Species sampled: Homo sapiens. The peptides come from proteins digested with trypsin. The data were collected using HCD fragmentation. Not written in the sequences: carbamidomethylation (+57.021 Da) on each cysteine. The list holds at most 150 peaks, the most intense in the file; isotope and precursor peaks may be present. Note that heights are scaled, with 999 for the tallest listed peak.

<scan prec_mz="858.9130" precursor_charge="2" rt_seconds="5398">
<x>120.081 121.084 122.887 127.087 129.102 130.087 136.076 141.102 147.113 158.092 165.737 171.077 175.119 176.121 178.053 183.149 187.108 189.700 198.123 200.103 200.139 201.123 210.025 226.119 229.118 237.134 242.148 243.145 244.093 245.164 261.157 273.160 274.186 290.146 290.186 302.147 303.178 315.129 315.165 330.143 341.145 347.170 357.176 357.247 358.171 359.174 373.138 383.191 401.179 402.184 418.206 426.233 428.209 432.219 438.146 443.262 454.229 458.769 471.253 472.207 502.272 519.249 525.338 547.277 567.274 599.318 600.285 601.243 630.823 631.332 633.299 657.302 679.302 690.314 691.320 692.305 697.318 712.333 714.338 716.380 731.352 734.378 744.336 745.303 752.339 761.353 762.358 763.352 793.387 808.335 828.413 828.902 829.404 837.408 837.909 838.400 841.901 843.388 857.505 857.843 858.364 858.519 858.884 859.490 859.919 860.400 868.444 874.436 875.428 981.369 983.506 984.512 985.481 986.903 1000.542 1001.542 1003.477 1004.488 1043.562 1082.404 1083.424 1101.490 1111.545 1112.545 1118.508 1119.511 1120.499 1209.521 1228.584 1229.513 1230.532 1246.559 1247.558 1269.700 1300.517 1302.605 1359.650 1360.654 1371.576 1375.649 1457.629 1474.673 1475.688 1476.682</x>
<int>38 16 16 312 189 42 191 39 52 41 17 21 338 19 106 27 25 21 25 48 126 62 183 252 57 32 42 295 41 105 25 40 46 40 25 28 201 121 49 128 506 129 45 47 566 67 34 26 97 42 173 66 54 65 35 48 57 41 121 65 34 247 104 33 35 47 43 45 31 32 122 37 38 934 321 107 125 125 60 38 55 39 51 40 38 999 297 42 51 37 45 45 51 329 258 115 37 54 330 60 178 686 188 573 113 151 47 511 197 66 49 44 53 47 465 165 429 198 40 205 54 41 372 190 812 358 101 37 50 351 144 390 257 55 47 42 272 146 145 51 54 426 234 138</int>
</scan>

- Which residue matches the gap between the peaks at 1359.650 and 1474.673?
  Delta = 115.023; match: aspartate (D) (residue mass 115.027).

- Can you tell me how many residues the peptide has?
  Number of residues: 15.

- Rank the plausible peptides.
  [Carbamyl]-AKDLQDELAGNSEQR (0.99)

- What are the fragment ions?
  158.092 y1-NH3 | 175.119 y1 | 176.121 y1 isotope | 201.123 int. DL-CO | 226.119 b2-NH3 | 229.118 int. DL | 242.148 int. LQ | 243.145 b2 | 244.093 int. QD | 303.178 y2 | 341.145 b3-NH3 | 357.176 int. DLQ | 358.171 b3 | 359.174 b3 isotope | 373.138 int. QDE | 432.219 y3 | 443.262 a4 | 454.229 b4-NH3 | 471.253 b4 | 519.249 y4 | 599.318 b5 | 633.299 y5 | 690.314 y6 | 691.320 y6 isotope | 697.318 b6-NH3 | 714.338 b6 | 744.336 y7-NH3 | 761.353 y7 | 762.358 y7 isotope | 793.387 y14-NH3++ | 843.388 b7 | 874.436 y8 | 985.481 y9-H2O | 1003.477 y9 | 1004.488 y9 isotope | 1101.490 y10-NH3 | 1118.508 y10 | 1119.511 y10 isotope | 1246.559 y11 | 1247.558 y11 isotope | 1359.650 y12 | 1360.654 y12 isotope | 1457.629 y13-NH3 | 1474.673 y13 | 1475.688 y13 isotope | 1476.682 y13 2nd isotope

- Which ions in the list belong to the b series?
  b2, b3, b4, b5, b6 and b7.

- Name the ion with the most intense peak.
  m/z 761.353 represents y7, namely the last 7 residues (AGNSEQR), charge 1+.

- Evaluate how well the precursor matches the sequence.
  By calculation the m/z is 858.9110, which means an error of +2.3 ppm.

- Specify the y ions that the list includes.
  y1, y2, y3, y4, y5, y6, y7, y8, y9, y10, y11, y12 and y13.